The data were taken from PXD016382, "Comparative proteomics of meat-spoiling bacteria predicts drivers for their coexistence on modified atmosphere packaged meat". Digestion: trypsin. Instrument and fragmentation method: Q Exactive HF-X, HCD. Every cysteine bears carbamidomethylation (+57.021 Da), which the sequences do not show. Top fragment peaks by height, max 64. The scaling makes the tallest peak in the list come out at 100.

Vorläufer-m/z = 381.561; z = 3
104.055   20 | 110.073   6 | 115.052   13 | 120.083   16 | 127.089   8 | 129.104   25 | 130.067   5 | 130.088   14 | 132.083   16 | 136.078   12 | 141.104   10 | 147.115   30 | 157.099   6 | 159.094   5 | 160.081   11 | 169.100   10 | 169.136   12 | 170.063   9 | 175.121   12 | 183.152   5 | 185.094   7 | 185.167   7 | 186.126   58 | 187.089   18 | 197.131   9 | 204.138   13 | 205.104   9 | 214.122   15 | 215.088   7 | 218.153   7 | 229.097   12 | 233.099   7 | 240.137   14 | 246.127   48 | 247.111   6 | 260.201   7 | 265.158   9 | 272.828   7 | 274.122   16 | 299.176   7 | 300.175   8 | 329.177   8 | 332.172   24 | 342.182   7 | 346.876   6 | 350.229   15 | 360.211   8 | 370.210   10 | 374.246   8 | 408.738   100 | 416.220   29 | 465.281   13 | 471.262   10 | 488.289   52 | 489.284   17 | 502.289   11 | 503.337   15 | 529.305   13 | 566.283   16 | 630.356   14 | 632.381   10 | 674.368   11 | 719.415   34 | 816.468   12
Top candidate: NVLPSESLKR (confidence 99%)
Elemental formula: C49H87N15O16
Monoisotopic mass: 1141.6455 Da
Bond coverage: 6 of 9
Species: Carnobacterium maltaromaticum
Precursor neutral mass: 1141.661 Da
Order taken from the database: N1-V2, S7-K9
Peak identities:
104.055   20 <?> | 110.073   6 <?> | 115.052   13 <?> | 120.083   16 <?> | 127.089   8 <?> | 129.104   25 <?> | 130.067   5 <?> | 130.088   14 <?> | 132.083   16 <?> | 136.078   12 <?> | 141.104   10 <?> | 147.115   30 <?> | 157.099   6 <?> | 159.094   5 <?> | 160.081   11 <?> | 169.100   10 <?> | 169.136   12 <?> | 170.063   9 <?> | 175.121   12 <y1> | 183.152   5 <?> | 185.094   7 <?> | 185.167   7 <?> | 186.126   58 <a2> | 187.089   18 <?> | 197.131   9 <?> | 204.138   13 <?> | 205.104   9 <?> | 214.122   15 <b2> | 215.088   7 <?> | 218.153   7 <?> | 229.097   12 <?> | 233.099   7 <?> | 240.137   14 <?> | 246.127   48 <?> | 247.111   6 <?> | 260.201   7 <?> | 265.158   9 <?> | 272.828   7 <y7^3> | 274.122   16 <?> | 299.176   7 <?> | 300.175   8 <?> | 329.177   8 <?> | 332.172   24 <?> | 342.182   7 <?> | 346.876   6 <?> | 350.229   15 <?> | 360.211   8 <y6^2> | 370.210   10 <?> | 374.246   8 <?> | 408.738   100 <y7^2> | 416.220   29 <?> | 465.281   13 <y8^2> | 471.262   10 <?> | 488.289   52 <?> | 489.284   17 <?> | 502.289   11 <?> | 503.337   15 <y4> | 529.305   13 <?> | 566.283   16 <?> | 630.356   14 <?> | 632.381   10 <y5> | 674.368   11 <?> | 719.415   34 <y6> | 816.468   12 <y7>